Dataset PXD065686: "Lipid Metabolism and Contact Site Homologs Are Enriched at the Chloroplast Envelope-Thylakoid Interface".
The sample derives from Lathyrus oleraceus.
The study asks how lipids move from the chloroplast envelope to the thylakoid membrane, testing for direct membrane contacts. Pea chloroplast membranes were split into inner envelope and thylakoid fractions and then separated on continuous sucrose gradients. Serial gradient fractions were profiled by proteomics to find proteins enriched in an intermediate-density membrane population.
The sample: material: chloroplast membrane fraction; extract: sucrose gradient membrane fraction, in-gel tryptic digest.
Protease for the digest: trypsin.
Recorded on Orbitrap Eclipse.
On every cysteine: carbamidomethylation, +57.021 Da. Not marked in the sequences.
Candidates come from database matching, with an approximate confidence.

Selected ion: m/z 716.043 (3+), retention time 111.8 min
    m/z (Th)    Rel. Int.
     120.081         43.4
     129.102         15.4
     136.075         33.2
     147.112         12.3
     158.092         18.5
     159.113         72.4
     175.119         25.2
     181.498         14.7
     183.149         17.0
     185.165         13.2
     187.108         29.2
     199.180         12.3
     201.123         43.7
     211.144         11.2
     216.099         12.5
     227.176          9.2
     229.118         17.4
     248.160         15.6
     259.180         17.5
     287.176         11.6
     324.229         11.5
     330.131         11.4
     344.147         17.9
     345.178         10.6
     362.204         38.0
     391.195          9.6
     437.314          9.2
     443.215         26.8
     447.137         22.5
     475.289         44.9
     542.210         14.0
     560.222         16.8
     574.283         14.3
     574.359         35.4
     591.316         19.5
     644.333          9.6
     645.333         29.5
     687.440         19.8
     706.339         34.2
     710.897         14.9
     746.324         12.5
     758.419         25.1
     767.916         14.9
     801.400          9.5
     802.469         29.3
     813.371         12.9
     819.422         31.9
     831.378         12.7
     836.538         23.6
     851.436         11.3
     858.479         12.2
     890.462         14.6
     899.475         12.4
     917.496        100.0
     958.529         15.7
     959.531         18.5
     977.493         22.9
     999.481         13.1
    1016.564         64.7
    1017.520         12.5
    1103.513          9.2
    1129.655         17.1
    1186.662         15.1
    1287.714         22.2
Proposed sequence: SVISEDDITGLVDDIVINTK
Estimated confidence: very high, 99%
Theoretical neutral mass: 2145.1053 Da; Matched intensity: 54%; Protein's organism: Pisum sativum; Neutral mass: 2145.107 Da
What each peak is:
ion	m/z
y1	147.112
y2	248.160
y3	362.204
y4	475.289
y5	574.359
y6	687.440
y7	802.469
y8	917.496
y9	1016.564
y10	1129.655
y11	1186.662
y12	1287.714
y14++	758.419
b2	187.108
b7	746.324
y1-H2O	129.102
y3-NH3	345.178
y8-H2O	899.475
a2	159.113
int(IS)	201.123
int(NT)	216.099
int(DI)	229.118
int(VDD)	330.131
int(DDI)	344.147
int(LVDD)	443.215
int(SEDD)	447.137